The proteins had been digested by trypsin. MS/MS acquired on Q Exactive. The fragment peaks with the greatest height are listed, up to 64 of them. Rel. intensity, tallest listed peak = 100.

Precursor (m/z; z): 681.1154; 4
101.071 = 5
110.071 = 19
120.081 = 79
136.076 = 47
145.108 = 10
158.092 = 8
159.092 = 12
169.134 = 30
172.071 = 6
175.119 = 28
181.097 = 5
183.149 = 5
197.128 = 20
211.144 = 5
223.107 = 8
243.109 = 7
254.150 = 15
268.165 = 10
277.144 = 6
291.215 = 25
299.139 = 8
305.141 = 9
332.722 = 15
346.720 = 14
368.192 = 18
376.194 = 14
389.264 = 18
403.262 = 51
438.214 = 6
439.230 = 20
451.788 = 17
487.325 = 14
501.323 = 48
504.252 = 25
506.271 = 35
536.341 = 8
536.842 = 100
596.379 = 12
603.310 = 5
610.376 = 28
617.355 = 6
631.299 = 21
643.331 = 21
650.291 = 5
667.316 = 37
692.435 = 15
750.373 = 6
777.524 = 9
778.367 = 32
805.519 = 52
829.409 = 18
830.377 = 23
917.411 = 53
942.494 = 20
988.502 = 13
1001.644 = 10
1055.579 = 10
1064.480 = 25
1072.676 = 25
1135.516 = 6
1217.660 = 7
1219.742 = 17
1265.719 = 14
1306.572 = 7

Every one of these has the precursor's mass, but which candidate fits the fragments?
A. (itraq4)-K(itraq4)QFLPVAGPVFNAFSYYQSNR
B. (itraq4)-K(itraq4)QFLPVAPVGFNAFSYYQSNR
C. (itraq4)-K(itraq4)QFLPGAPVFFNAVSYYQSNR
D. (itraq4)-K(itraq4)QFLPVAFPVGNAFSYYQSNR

D, which is (itraq4)-K(itraq4)QFLPVAFPVGNAFSYYQSNR.

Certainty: 0.99
Peaks accounted for: 175.119 (y1), 376.194 (y3), 504.252 (y4), 667.316 (y5), 830.377 (y6), 917.411 (y7), 1064.480 (y8), 1135.516 (y9), 1306.572 (y11), 692.435 (b3), 346.720 (b3++), 805.519 (b4), 403.262 (b4++), 451.788 (b5++), 1001.644 (b6), 501.323 (b6++), 1072.676 (b7), 536.842 (b7++), 1219.742 (b8), 610.376 (b8++), 158.092 (y1-NH3), 650.291 (y5-NH3), 777.524 (a4), 169.134 (int PV-CO), 172.071 (int GN), 183.149 (int LP-CO), 197.128 (int PV), 211.144 (int LP), 243.109 (int GNA), 254.150 (int PVG), 268.165 (int PVA), 368.192 (int PVGN), 439.230 (int PVGNA), 101.071 (imm Q), 120.081 (imm F), 136.076 (imm Y), 145.108 (cleaved tag)